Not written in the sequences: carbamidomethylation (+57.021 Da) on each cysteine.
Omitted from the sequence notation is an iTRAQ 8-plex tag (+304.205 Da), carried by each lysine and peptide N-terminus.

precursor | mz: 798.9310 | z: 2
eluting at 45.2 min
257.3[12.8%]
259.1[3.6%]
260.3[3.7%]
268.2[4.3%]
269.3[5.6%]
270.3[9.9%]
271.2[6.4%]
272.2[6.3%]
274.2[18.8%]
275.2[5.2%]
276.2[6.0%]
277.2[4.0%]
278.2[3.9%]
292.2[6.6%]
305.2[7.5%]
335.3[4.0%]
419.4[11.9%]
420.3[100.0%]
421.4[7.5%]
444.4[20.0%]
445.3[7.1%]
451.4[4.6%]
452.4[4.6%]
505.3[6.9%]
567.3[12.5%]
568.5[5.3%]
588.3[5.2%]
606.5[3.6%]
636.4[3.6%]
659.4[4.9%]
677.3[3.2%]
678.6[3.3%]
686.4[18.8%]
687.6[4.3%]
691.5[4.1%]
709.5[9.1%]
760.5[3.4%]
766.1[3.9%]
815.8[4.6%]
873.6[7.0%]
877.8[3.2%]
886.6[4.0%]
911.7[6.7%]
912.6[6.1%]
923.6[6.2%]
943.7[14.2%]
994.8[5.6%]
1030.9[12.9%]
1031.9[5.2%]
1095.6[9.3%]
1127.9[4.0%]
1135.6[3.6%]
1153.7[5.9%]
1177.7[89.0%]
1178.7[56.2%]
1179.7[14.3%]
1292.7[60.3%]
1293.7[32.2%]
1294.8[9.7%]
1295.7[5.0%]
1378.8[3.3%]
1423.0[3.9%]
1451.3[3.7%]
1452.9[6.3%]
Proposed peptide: N[Deamidated]FSGAELEGLVR (almost certain)
Modifications: deamidation on N1
Molecular formula: C63[13C]7H113N18[15N]O23
Monoisotopic mass: 1595.8462 Da
Error: +0.8 ppm
Cleavages seen: 8 of 11
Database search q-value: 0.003
Neutral mass: 1595.847 Da
Residues the ladder does not order: A5-E6, L7-E8, G9-L10
Marked peaks: 274.2 -> y2; 444.4 -> y4; 686.4 -> y6; 886.6 -> y8; 943.7 -> y9; 1030.9 -> y10; 1177.7 -> y11; 420.3 -> b1; 567.3 -> b2; 911.7 -> b6; 1153.7 -> b8; 1423.0 -> b11; 257.3 -> y2-NH3; 636.4 -> b3-H2O; 1135.6 -> b8-H2O; 421.4 -> b1 iso1; 445.3 -> y4 iso1; 568.5 -> b2 iso1; 1031.9 -> y10 iso1; 1178.7 -> y11 iso1

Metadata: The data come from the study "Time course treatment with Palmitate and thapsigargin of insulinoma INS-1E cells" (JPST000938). Sampled organism(s): Rattus rattus. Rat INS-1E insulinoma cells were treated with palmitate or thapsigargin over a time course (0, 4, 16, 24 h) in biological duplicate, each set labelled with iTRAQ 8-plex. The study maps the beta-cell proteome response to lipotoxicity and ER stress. Conditions of this sample: material: INS-1E insulinoma cells; strain: INS-1E. Proteins were cut into peptides with trypsin. MS instrument: LTQ Orbitrap Velos | fragmentation: CID. Fragments were measured at unit resolution, so match them within 0.5 m/z.